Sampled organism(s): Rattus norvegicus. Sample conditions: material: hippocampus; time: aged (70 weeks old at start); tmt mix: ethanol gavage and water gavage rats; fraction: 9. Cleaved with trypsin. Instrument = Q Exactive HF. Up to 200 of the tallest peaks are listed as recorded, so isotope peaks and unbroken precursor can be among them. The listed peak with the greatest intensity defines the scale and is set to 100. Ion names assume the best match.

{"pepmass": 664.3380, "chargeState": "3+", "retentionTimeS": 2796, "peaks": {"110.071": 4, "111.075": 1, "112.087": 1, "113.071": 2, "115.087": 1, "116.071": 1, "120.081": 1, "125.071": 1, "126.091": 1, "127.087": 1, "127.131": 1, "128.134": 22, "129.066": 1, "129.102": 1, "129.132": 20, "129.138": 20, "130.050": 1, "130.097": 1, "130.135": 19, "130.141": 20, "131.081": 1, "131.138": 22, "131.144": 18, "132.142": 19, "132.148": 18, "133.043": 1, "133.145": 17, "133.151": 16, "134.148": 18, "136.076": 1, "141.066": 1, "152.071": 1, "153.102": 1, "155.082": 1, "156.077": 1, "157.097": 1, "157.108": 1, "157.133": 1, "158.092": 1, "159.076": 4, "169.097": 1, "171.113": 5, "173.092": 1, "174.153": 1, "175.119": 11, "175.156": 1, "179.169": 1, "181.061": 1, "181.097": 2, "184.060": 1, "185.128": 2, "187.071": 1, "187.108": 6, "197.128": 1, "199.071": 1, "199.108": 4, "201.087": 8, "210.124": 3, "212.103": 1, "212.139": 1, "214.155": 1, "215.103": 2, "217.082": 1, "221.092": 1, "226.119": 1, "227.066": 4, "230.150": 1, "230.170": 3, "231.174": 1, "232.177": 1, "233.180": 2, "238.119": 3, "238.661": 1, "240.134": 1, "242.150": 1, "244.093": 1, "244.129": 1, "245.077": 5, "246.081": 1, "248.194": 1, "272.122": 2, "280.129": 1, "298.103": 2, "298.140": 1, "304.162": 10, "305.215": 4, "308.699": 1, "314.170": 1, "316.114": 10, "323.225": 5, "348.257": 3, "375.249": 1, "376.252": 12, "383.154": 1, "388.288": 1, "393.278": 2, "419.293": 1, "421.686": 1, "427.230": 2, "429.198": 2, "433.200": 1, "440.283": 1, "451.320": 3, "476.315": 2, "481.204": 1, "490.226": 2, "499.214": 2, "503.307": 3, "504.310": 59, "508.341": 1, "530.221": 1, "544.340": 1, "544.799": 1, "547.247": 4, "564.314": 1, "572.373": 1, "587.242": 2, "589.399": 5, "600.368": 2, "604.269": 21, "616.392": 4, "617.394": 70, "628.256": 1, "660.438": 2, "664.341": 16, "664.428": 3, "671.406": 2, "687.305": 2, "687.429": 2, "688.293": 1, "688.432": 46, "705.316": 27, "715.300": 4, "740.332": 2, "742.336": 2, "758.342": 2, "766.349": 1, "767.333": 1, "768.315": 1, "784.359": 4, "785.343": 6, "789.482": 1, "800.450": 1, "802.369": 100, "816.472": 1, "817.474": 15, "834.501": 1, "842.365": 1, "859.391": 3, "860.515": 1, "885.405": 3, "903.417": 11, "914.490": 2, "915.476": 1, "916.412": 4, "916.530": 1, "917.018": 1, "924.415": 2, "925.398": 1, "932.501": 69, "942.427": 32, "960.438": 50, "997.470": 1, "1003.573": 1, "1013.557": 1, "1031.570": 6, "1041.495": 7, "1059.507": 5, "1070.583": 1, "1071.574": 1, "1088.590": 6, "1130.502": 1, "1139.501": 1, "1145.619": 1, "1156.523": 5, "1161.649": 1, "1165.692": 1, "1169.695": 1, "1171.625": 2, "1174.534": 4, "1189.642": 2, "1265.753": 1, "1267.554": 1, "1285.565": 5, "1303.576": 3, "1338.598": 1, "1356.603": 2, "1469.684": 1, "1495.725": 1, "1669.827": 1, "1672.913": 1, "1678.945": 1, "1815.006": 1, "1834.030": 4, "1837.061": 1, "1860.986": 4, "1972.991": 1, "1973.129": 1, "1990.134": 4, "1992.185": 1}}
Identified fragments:
* 175.12 = y1 +R
* 304.16 = y2 +E
* 433.20 = y3 +E
* 490.23 = y4 +G
* 547.25 = y5 +G
* 604.27 = y6 +G
* 705.32 = y7 +T
* 802.37 = y8 +P
* 903.42 = y9 +T
* 960.44 = y10 +G
* 1059.51 = y11 +V
* 1174.53 = y12 +D
* 1303.58 = y13 +E
* 376.25 = b1 +(tmtpro)-A
* 504.31 = b2 +Q
* 617.39 = b3 +L
* 688.43 = b4 +A
* 817.47 = b5 +E
* 932.50 = b6 +D
* 1031.57 = b7 +V
* 1088.59 = b8 +G
* 1189.64 = b9 +T
* 157.11 = y1-H2O
* 158.09 = y1-NH3
* 530.22 = y5-NH3
* 587.24 = y6-NH3
* 687.31 = y7-H2O
* 688.29 = y7-NH3
* 784.36 = y8-H2O
* 785.34 = y8-NH3
* 885.41 = y9-H2O
* 942.43 = y10-H2O
* 1041.50 = y11-H2O
* 1156.52 = y12-H2O
* 1285.57 = y13-H2O
* 1356.60 = y14-H2O
* 1469.68 = y15-H2O
* 600.37 = b3-NH3
* 671.41 = b4-NH3
* 800.45 = b5-NH3
* 914.49 = b6-H2O
* 915.48 = b6-NH3
* 1013.56 = b7-H2O
* 1070.58 = b8-H2O
* 1171.63 = b9-H2O
* 1669.83 = b15-H2O
* 348.26 = a1
* 476.32 = a2
* 589.40 = a3
* 660.44 = a4
* 789.48 = a5
* 1003.57 = a7
* 1161.65 = a9
* 664.34 = precursor^3
* 129.10 = int(VG-CO)
* 131.08 = int(GT-CO)
* 141.07 = int(GT-H2O)
* 157.10 = int(VG)
* 157.13 = int(LA-CO)
* 159.08 = int(GT)
* 171.11 = int(TP-CO)
* 173.09 = int(AE-CO)
* 181.10 = int(TP-H2O)
* 185.13 = int(LA)
* 187.07 = int(GE)
* 187.11 = int(DV-CO)
* 199.11 = int(TP)
* 201.09 = int(AE)
* 214.16 = int(QL-CO)
* 215.10 = int(DV)
* 217.08 = int(ED-CO)
* 227.07 = int(ED-H2O)
* 242.15 = int(QL)
* 244.09 = int(GGE)
* 245.08 = int(ED)
* 272.12 = int(DVG)
* 298.10 = int(AED-H2O)
* 314.17 = int(LAE)
* 316.11 = int(AED)
* 429.20 = int(LAED)
* 499.21 = int(PTGGGE)
* 112.09 = imm(R-NH3)
* 305.22 = whole tag
* 127.13 = tag reporter
* 128.13 = tag reporter
* 129.13 = tag reporter
* 129.14 = tag reporter
* 130.14 = tag reporter
* 130.14 = tag reporter
* 131.14 = tag reporter
* 131.14 = tag reporter
* 132.14 = tag reporter
* 132.15 = tag reporter
* 133.15 = tag reporter
* 133.15 = tag reporter
* 134.15 = tag reporter
* 246.08 = int(ED) iso1
Peptide: (tmtpro)-AQLAEDVGTPTGGGEER
Probability: 99%
Mods: a TMTpro tag on the N-terminus
Molecular formula: C76[13C]7H136N22[15N]2O32
Monoisotopic mass: 1989.9928 Da
Error: -0.3 ppm
Explained intensity: 88%
Backbone bonds with an ion: 16 of 16
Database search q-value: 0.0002
Protein: pantothenate kinase (Pank1, A0A8I5ZUU2)
Residues: 35-51
Stretches of unproven order: none